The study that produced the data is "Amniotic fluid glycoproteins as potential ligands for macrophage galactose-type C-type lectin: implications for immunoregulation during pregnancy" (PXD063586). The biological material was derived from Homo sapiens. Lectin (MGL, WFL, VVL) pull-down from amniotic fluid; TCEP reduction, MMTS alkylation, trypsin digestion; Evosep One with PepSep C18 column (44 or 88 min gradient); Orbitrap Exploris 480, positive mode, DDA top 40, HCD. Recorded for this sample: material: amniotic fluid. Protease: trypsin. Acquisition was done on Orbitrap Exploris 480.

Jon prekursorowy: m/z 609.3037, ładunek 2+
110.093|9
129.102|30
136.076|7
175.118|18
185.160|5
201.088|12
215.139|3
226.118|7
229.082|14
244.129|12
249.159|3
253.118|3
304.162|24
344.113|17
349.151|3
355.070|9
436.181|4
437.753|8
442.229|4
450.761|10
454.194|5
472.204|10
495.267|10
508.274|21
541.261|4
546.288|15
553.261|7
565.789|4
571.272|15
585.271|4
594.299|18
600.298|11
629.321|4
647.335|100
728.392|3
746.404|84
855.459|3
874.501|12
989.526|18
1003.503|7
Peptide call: (+26)-SDDKVTLEER (confidence 0.80)
Precursor neutral mass: 1216.593 Da
Ion assignments: 175.118 (y1) | 201.088 (a2) | 215.139 (internal TL) | 229.082 (b2) | 244.129 (internal DK) | 304.162 (y2) | 344.113 (b3) | 437.753 (y7^2) | 454.194 (b4-H2O) | 472.204 (b4) | 495.267 (y8^2) | 546.288 (y4) | 553.261 (b5-H2O) | 571.272 (b5) | 600.298 (precursor-H2O^2) | 629.321 (y5-H2O) | 647.335 (y5) | 728.392 (y6-H2O) | 746.404 (y6) | 874.501 (y7) | 989.526 (y8)